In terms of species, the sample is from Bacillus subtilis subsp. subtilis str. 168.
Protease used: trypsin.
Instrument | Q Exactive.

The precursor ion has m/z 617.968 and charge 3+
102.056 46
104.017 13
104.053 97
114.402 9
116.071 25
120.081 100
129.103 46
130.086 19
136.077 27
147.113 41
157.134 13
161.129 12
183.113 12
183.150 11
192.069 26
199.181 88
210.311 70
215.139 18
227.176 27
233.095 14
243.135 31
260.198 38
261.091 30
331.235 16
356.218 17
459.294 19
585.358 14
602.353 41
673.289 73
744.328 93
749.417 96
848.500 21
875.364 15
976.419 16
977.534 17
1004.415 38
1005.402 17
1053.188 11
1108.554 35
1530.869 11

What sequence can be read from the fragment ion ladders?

Precursor record: m/z 617.968 | charge 3+ | neutral mass 1850.882 Da.

y-ion ladder, read starting at the C-terminus, from H2O plus a proton (19.018):
y1 147.113: +128.095 = K
y2 260.198: +113.085 = L/I
y3 331.235: +71.037 = A
y4 459.294: +128.059 = Q
y5 602.353: +143.059 = E(+14.02)
y6 749.417: +147.064 = F
y7 848.500: +99.083 = V
y8 977.534: +129.034 = E
Subtract the last y ion from the whole peptide (MH+): 874.36 = an unresolved gap

b fragments, read from the N-terminus, starting with one proton (1.007):
b(n) 673.289: +672.282 = an unresolved gap
b(n) 744.328: +71.039 = A
b(n) 875.364: +131.036 = M
b(n) 1004.415: +129.051 = E

Reading, N- to C-terminus: [672.282]AMEVFE[Methyl]QALK (unresolved stretches are given as masses). L is written for L/I.

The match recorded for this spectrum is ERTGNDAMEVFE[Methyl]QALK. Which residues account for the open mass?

ERTGND accounts for the 672.282 gap (calc. 672.283).
The peptide's calculated mass is 1850.883 Da.

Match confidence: 90%
Explained peaks: 102.056 (a1), 104.053 (M immonium), 120.081 (F immonium), 129.103 (y1-H2O), 130.086 (y1-NH3), 147.113 (y1), 233.095 (internal ME-CO), 260.198 (y2), 261.091 (internal ME), 331.235 (y3), 459.294 (y4), 602.353 (y5), 673.289 (b6), 744.328 (b7), 749.417 (y6), 848.500 (y7), 875.364 (b8), 976.419 (a9), 977.534 (y8), 1004.415 (b9)